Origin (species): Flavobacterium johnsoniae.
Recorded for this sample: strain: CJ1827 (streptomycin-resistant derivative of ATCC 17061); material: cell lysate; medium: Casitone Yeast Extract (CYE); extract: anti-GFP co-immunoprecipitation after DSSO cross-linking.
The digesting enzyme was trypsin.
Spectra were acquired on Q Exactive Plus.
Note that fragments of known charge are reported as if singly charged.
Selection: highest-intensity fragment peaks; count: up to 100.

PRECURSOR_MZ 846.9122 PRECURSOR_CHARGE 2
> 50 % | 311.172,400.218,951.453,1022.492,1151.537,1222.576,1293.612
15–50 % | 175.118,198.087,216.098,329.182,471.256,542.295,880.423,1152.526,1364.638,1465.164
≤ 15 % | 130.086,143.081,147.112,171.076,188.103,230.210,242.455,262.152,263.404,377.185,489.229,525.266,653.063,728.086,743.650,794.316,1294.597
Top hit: (+57.02)-ASLAAAEAANNQDYVK, 0.70
Precursor neutral mass: 1691.810 Da
Annotated peaks:
400.218  b4
1022.492  y9
1222.576  y11
951.453  y8
311.172  b3-H2O
1151.537  y10
1293.612  y12
198.087  b2-H2O
329.182  b3
216.098  b2
1364.638  y13
471.256  b5
1152.526  b12-NH3
542.295  b6
880.423  y7
147.112  y1
188.103  a2
130.086  y1-NH3
143.081  internal-AA